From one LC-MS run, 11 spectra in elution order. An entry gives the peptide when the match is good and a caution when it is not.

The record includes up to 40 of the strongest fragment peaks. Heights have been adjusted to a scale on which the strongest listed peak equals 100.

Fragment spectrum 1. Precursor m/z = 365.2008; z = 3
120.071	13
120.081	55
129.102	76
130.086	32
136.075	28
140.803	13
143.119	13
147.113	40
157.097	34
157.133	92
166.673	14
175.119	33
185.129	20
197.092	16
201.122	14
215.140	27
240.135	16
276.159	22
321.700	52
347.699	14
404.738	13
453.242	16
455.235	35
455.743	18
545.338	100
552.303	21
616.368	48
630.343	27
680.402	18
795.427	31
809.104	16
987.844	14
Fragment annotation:
ion	m/z
y1	147.113
y2	276.159
y4	552.303
y5	680.402
y6	795.427
y7²⁺	455.235
b2	185.129
y1-H2O	129.102
y1-NH3	130.086
a2	157.133
imm. Y	136.075
Candidate peptides:
* ALNDKLYEK, probability 99%
Modified residues: none | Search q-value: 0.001

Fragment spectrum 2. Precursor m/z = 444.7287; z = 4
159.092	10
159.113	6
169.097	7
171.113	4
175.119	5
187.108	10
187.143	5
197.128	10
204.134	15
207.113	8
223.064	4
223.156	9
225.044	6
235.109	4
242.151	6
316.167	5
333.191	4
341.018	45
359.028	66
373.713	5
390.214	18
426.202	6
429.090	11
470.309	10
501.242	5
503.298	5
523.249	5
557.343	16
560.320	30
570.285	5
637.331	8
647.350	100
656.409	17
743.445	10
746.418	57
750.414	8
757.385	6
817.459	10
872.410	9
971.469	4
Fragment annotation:
ion	m/z
y2	333.191
y6	757.385
y7	872.410
y8	971.469
y10²⁺	570.285
b6	637.331
y2-NH3	316.167
b4-NH3	426.202
b5-NH3	523.249
imm. W	159.092
Candidate peptides:
* QKEGPPPAVDGMHVWK, probability 90%
Modified residues: none | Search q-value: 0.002

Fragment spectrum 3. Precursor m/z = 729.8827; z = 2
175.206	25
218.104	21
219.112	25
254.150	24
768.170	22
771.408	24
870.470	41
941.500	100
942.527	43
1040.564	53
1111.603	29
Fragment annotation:
ion	m/z
y7	870.470
y8	941.500
y9	1040.564
y10	1111.603
b2	219.112
Candidate peptides:
* FAEAVAVQLEPER, probability 99%
Modified residues: none | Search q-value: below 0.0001

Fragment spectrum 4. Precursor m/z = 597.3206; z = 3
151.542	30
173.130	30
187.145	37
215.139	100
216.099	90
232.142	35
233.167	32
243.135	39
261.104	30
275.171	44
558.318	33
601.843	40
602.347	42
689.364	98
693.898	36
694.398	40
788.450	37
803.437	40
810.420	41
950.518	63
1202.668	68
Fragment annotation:
ion	m/z
y2	275.171
y10²⁺	558.318
y11	1202.668
y11²⁺	601.843
y13²⁺	693.898
b2	216.099
y11²⁺+i	602.347
y13²⁺+i	694.398
Candidate peptides:
* SQGMALSLGDKINLSQK, probability 90%
Modified residues: none | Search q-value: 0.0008

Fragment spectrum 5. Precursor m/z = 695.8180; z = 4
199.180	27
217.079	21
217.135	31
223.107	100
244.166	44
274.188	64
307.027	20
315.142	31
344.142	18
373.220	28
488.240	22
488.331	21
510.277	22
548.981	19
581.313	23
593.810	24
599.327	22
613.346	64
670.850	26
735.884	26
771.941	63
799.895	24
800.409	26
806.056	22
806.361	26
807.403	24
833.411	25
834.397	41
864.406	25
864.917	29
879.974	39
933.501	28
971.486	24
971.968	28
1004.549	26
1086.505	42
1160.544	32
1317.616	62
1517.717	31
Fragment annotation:
ion	m/z
y2	274.188
y10²⁺	613.346
y11²⁺	670.850
y13²⁺	799.895
y14²⁺	864.406
y16²⁺	971.486
y18²⁺	1086.505
y20³⁺	806.056
a2	223.107
Candidate peptides:
* SYNPFDDDVEEEDTRPAPWKDVR, probability 90%
Modified residues: none | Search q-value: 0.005
Probable second peptide in the scan: ILDEVTVEEDSYLAHPTR, charge 3, m/z 696.35; its peaks: y3 373.220, y4 510.277, y5 581.313, y11 1317.616

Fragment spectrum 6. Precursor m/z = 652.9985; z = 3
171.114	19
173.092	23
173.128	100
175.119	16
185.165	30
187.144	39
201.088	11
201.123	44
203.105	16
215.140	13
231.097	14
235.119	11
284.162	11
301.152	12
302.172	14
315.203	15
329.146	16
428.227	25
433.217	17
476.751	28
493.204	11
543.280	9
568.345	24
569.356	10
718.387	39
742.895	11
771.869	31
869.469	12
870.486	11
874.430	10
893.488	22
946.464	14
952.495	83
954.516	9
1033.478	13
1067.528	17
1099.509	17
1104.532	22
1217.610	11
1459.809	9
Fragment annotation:
ion	m/z
y1	175.119
y8	718.387
y9²⁺	428.227
y10	952.495
y10²⁺	476.751
y11	1067.528
y16²⁺	771.869
b2	201.123
b3	302.172
b3-H2O	284.162
a2	173.128
int LG	171.114
int TL-CO	187.144
int TL	215.140
int PH	235.119
int GGDV	329.146
Candidate peptides:
* TVTLGGDVFDPHGTLSGGAR, probability 90%
Modified residues: none | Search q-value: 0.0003

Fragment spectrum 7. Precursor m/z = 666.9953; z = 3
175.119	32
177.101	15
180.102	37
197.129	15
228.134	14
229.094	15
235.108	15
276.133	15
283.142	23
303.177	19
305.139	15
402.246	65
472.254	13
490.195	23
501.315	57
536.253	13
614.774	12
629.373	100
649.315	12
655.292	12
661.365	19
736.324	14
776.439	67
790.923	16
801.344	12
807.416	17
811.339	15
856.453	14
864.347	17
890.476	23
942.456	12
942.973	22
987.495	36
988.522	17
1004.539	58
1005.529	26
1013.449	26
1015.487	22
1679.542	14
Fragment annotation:
ion	m/z
y1	175.119
y2	303.177
y3	402.246
y4	501.315
y5	629.373
y6	776.439
y7	890.476
y8	1004.539
b4	490.195
b7	811.339
y8-NH3	987.495
b2-CH4SO	197.129
b8-H2O	864.347
int LN	228.134
int NN	229.094
int FS	235.108
int FQ	276.133
Candidate peptides:
* LM(+15.99)NDFSSALNNFQVVQR, probability 99%
Modified residues: oxidation on M2 | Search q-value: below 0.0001

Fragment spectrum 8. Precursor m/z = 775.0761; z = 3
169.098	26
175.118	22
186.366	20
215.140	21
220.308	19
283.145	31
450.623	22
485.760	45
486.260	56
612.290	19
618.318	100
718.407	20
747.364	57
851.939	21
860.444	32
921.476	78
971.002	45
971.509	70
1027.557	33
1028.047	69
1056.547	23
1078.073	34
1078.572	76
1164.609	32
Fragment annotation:
ion	m/z
y1	175.118
y6	618.318
y7	747.364
y8	860.444
y16²⁺	921.476
y17²⁺	971.002
y18²⁺	1027.557
y19²⁺	1078.073
b2	169.098
b11	1164.609
int TL	215.140
y17²⁺+i	971.509
y19²⁺+i	1078.572
Candidate peptides:
* APTLVWRPGGELWIEPTSSAR, probability 90%
Modified residues: none | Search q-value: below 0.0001

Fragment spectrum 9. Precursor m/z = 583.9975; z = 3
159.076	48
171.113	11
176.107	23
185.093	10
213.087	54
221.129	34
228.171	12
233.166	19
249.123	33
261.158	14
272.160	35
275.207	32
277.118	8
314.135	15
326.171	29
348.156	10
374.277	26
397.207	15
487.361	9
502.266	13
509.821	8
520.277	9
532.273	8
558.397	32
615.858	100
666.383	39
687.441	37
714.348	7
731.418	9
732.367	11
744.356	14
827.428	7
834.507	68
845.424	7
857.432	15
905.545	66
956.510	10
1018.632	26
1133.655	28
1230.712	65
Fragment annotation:
ion	m/z
y2	275.207
y3	374.277
y4	487.361
y5	558.397
y6	687.441
y7	834.507
y8	905.545
y9	1018.632
y9²⁺	509.821
y10	1133.655
y11	1230.712
y11²⁺	615.858
y12²⁺	666.383
b2	159.076
b3	272.160
b5	520.277
b5-H2O	502.266
b7-H2O	714.348
b8-H2O	827.428
int GL	171.113
int PD-CO	185.093
int PD	213.087
int FT-CO	221.129
int VK	228.171
int LF-CO	233.166
int FT	249.123
int LF	261.158
int FE	277.118
int TPD	314.135
int PDL	326.171
int AFE	348.156
int PDLA	397.207
Candidate peptides:
* TGLFTPDLAFEAIVKK, probability 99%
Modified residues: none | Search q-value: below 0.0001

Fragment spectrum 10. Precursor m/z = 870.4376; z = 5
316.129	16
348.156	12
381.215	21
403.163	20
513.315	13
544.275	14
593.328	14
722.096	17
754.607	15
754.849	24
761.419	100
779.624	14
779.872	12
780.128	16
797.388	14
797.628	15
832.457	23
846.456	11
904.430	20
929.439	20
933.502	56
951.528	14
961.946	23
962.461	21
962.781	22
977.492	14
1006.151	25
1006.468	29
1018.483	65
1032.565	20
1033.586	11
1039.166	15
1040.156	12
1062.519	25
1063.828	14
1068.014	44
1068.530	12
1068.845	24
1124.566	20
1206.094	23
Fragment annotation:
ion	m/z
y5	593.328
y7	761.419
y7²⁺	381.215
y8	832.457
y9	933.502
y10	1032.565
b21³⁺	797.388
b3-NH3	403.163
int PALFD	544.275
Candidate peptides:
* QYQAAYEQELKDDLKGDLSGHFEHVMVALVTAPALFDAK, probability 60%
* something else, probability 40%

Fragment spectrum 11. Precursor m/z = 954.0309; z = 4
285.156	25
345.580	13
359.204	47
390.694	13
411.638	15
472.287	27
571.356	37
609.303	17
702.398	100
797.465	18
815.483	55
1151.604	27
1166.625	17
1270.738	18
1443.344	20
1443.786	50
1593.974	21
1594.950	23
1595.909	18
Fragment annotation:
ion	m/z
y3	359.204
y4	472.287
y5	571.356
y6	702.398
y7	815.483
y14²⁺	797.465
b3	285.156
b10	1151.604
Candidate peptides:
* VANVELYYKAIQFYLEFKPLLLNDLLMVLSPR, probability 90%
Modified residues: none | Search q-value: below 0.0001

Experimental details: Origin (species): Mus musculus. Enzyme: trypsin. Fragmentation by HCD; spectra measured on Orbitrap Exploris 480.